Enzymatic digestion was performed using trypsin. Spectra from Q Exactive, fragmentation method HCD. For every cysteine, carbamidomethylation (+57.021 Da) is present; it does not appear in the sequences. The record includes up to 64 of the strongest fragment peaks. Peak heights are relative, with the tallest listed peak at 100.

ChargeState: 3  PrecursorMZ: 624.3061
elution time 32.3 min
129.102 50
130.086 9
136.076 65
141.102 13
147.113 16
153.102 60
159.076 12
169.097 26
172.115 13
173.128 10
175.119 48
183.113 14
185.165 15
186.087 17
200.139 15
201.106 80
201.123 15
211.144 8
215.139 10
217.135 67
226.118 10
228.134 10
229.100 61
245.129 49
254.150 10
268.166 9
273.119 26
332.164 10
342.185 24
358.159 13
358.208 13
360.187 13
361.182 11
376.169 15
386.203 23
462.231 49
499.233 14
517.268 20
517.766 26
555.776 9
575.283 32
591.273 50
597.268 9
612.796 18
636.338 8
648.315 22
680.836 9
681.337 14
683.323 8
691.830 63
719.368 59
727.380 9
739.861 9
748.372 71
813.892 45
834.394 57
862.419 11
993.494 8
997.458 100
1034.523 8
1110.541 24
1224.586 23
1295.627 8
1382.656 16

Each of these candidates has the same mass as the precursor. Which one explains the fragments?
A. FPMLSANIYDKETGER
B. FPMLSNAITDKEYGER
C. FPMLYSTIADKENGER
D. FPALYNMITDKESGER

Choice A, FPMLSANIYDKETGER.

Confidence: 0.99
Matched peaks: y1 (175.119), y3 (361.182), y4 (462.231), y5 (591.273), y6 (719.368), y6++ (360.187), y7 (834.394), y8 (997.458), y8++ (499.233), y9 (1110.541), y9++ (555.776), y10 (1224.586), y10++ (612.796), y11 (1295.627), y11++ (648.315), y12 (1382.656), y12++ (691.830), y13++ (748.372), y14++ (813.892), y15++ (862.419), y15+++ (575.283), b2 (245.129), b3 (376.169), y12-NH3++ (683.323), y13-NH3++ (739.861), b3-H2O (358.159), a2 (217.135), int SA (159.076), int LS-CO (173.128), int LS-H2O (183.113), int AN (186.087), int NI-CO (200.139), int PM-CO (201.106), int LS (201.123), int NI (228.134), int PM (229.100), int SAN (273.119), int MLS (332.164), int PML (342.185), int LSAN (386.203), imm Y (136.076)